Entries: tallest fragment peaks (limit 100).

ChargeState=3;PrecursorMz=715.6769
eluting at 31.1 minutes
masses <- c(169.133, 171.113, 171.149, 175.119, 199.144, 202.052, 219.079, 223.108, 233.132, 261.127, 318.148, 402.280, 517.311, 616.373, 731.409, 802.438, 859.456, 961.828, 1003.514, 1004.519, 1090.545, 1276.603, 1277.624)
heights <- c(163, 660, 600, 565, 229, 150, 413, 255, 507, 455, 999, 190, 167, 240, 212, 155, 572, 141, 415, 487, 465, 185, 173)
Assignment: VAM[Oxidation]LSYSTGESGSGADVDKVR
Conf.: high
Modifications: oxidation on M3 | Elemental formula: C88H145N25O35S | Calculated monoisotopic mass: 2144.0056 Da | Precursor error: +1.5 ppm | Matched intensity: 80% | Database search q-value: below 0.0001 | Measured neutral mass: 2144.009 Da | Order taken from the database: V1-A2, L4-T8, G9-E10, G12-S13, K19-V20
Peaks accounted for: {"171.113": "b2", "175.119": "y1", "219.079": "internal AM[Oxidation]", "233.132": "internal M[Oxidation]L-CO", "261.127": "internal M[Oxidation]L", "318.148": "b3", "402.280": "y3", "517.311": "y4", "616.373": "y5", "731.409": "y6", "802.438": "y7", "859.456": "y8", "1003.514": "y10", "1004.519": "y10 isotope", "1090.545": "y11", "1276.603": "y13"}

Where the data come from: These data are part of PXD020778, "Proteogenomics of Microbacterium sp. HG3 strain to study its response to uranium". The biological source of the sample is Microbacterium sp. Recorded for this sample: strain: HG3. For digestion, trypsin was used. The data come from Q Exactive HF.